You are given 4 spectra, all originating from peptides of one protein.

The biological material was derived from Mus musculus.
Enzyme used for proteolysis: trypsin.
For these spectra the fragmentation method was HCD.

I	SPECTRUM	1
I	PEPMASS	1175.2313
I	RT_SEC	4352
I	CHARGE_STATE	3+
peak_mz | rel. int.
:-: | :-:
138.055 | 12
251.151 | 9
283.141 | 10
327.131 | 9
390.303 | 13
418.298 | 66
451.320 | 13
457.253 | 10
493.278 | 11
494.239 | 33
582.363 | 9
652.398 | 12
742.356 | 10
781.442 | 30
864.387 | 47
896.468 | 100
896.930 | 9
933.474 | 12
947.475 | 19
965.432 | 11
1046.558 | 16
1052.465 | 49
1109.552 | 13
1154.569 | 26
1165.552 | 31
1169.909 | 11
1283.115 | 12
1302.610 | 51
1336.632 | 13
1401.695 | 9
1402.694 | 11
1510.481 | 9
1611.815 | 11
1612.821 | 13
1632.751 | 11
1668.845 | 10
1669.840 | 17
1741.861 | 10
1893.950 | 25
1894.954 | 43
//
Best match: (tmtpro)-IYAEDPDNNFM(ox)PGAGPLVHLSTPSADMSTR
Estimated confidence: secure
Other contenders: -
Marked peaks: y4 = 494.239, y8 = 864.387, y9 = 965.432, y10 = 1052.465, y11 = 1165.552, y12 = 1302.610, y15 = 1611.815, y16 = 1668.845, y19 = 1893.950, y19++ = 947.475, b1 = 418.298, b3 = 652.398, b4 = 781.442, b5 = 896.468, b9 = 1336.632, a1 = 390.303, internal HL = 251.151, internal PGAG = 283.141, internal PDN = 327.131, internal PGAGPL = 493.278, y15 isotope = 1612.821, y16 isotope = 1669.840, y19 isotope = 1894.954

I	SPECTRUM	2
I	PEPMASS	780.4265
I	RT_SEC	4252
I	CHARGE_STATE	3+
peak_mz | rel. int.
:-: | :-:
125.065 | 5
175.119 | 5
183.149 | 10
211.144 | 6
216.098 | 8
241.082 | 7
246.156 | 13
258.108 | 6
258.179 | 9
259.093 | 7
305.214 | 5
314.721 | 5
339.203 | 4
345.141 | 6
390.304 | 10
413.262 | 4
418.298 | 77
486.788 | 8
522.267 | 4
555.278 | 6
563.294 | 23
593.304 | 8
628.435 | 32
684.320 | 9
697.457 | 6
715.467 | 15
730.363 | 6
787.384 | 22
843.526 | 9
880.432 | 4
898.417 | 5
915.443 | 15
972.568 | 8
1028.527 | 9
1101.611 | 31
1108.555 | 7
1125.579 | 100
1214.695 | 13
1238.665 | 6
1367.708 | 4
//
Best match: (tmtpro)-IPLSQEEIPLQGHAFEAR
Estimated confidence: secure
Other contenders: -
Marked peaks: y1 = 175.119, y2 = 246.156, y4 = 522.267, y5 = 593.304, y6 = 730.363, y7 = 787.384, y8 = 915.443, y9 = 1028.527, y10 = 1125.579, y10++ = 563.294, y11 = 1238.665, y12 = 1367.708, b1 = 418.298, b3 = 628.435, b4 = 715.467, b5 = 843.526, b6 = 972.568, b7 = 1101.611, b8 = 1214.695, y8-NH3 = 898.417, y10-NH3 = 1108.555, b4-H2O = 697.457, a1 = 390.304, internal PL-CO = 183.149, internal PL = 211.144, internal SQ = 216.098, internal EE-H2O = 241.082, internal QE = 258.108, internal EE = 259.093, internal PLQ = 339.203, internal SQE = 345.141, internal PLSQE = 555.278, internal PLSQEE = 684.320, tag ion = 305.214

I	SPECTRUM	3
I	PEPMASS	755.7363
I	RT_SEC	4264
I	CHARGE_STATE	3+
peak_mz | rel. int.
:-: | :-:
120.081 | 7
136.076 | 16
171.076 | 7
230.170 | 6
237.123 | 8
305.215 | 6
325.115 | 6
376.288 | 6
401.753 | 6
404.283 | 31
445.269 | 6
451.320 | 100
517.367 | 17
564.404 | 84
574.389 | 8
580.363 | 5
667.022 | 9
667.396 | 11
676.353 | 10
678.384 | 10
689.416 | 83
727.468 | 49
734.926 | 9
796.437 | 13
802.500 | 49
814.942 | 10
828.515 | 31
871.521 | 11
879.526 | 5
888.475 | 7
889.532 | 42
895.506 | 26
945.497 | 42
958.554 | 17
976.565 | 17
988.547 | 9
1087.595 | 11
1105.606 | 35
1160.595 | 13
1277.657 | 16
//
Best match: (tmtpro)-VLGDLSSEDGC(cam)TYLK(tmtpro)
Estimated confidence: secure
Other contenders: -
Marked peaks: y1 = 451.320, y2 = 564.404, y3 = 727.468, y4 = 828.515, y5 = 988.547, y7 = 1160.595, b1 = 404.283, b2 = 517.367, b3 = 574.389, b4 = 689.416, b5 = 802.500, b6 = 889.532, b7 = 976.565, b8 = 1105.606, b10 = 1277.657, b6-H2O = 871.521, b7-H2O = 958.554, b8-H2O = 1087.595, a1 = 376.288, imm Y = 136.076, tag ion = 305.215

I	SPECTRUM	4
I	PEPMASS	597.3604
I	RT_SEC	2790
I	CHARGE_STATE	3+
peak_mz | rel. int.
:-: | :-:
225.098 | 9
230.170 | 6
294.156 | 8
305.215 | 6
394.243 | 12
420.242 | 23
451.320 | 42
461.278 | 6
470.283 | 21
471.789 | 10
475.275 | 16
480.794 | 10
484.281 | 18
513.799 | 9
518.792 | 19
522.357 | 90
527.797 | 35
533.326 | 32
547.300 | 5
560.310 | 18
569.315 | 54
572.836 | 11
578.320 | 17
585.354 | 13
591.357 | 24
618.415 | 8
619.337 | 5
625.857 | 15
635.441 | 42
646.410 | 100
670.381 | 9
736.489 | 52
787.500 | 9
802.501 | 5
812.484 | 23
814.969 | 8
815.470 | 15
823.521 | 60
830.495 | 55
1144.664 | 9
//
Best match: (tmtpro)-DLLPSHSTIAK(tmtpro)
Estimated confidence: secure
Other contenders: -
Marked peaks: y1 = 451.320, y2 = 522.357, y3 = 635.441, y4 = 736.489, y5 = 823.521, y6++ = 480.794, y8 = 1144.664, y8++ = 572.836, b1 = 420.242, b2 = 533.326, b3 = 646.410, b5 = 830.495, b6++ = 484.281, b7++ = 527.797, b8++ = 578.320, b10++ = 670.381, y6-H2O++ = 471.789, b5-H2O = 812.484, b6-H2O++ = 475.275, b7-H2O++ = 518.792, b8-H2O++ = 569.315, b9-H2O++ = 625.857, a3 = 618.415, a5 = 802.501, prec-H2O+++ = 591.357, internal SH = 225.098, tag ion = 305.215

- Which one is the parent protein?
  Methylcrotonoyl-CoA carboxylase subunit alpha, mitochondrial (Mccc1, Q99MR8).

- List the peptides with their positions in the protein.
  IPLSQEEIPLQGHAFEAR (364-381), IYAEDPDNNFMPGAGPLVHLSTPSADMSTR (382-411), DLLPSHSTIAK (491-501), VLGDLSSEDGCTYLK (581-595).

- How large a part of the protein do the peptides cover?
  Together they cover 74 out of 717 residues (10%).